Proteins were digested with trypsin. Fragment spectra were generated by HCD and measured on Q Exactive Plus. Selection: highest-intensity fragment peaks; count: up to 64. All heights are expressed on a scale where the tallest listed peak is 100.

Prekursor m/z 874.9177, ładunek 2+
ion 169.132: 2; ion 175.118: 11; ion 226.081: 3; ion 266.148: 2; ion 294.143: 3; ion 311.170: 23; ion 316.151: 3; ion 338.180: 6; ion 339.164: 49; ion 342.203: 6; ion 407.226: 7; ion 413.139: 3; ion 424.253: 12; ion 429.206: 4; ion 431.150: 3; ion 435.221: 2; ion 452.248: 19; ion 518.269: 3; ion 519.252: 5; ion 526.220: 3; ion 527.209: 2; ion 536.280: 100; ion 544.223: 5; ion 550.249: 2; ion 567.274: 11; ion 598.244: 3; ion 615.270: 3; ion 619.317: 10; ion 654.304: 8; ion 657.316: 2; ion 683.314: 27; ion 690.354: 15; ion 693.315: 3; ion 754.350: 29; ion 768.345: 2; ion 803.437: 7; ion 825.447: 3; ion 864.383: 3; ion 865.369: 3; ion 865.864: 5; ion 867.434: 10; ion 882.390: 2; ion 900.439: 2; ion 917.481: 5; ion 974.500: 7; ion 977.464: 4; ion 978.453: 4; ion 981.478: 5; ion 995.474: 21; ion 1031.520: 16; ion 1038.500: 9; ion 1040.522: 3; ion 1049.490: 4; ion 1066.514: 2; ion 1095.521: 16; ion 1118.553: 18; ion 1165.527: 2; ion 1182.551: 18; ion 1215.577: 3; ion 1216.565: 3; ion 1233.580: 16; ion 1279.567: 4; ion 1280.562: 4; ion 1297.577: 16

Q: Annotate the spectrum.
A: 175.118 (y(1)+); 226.081 (b(2)+); 311.170 (a(3)+); 316.151 (LDS internal); 338.180 (y(2)+); 339.164 (b(3)+); 342.203 (LLD internal); 424.253 (a(4)+); 435.221 (b(4)-NH3+); 452.248 (b(4)+); 518.269 (y(4)-H2O+); 519.252 (y(4)-NH3+); 536.280 (y(4)+); 550.249 (b(5)-NH3+); 567.274 (b(5)+); 619.317 (y(5)-CH4SO+); 654.304 (b(6)+); 683.314 (y(5)+); 690.354 (y(6)-CH4SO+); 693.315 (b(7)-H2O+); 754.350 (y(6)+); 768.345 (b(8)+); 803.437 (y(7)-CH4SO+); 864.383 (b(9)-H2O+); 865.369 (b(9)-NH3+); 867.434 (y(7)+); 882.390 (b(9)+); 917.481 (y(8)-CH4SO+); 974.500 (y(9)-CH4SO+); 977.464 (b(10)-H2O+); 978.453 (b(10)-NH3+); 981.478 (y(8)+); 995.474 (b(10)+); 1031.520 (y(10)-CH4SO+); 1038.500 (y(9)+); 1049.490 (b(11)-NH3+); 1066.514 (b(11)+); 1095.521 (y(10)+); 1118.553 (y(11)-CH4SO+); 1165.527 (y(11)-NH3+); 1182.551 (y(11)+); 1233.580 (y(12)-CH4SO+); 1279.567 (y(12)-H2O+); 1280.562 (y(12)-H2O+ 13C); 1297.577 (y(12)+)

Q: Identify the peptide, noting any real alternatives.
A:
1. [-17.0265]-QNLLDSGGNLAM[+15.9949]PTYR (99%)

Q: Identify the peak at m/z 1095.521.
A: That peak, m/z 1095.521, is y(10)+: the last 10 residues (GGNLAMPTYR), charge 1+.

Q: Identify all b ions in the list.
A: b2, b3, b4, b5, b6, b8, b9, b10 and b11.

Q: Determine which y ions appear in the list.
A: y1, y2, y4, y5, y6, y7, y8, y9, y10, y11 and y12.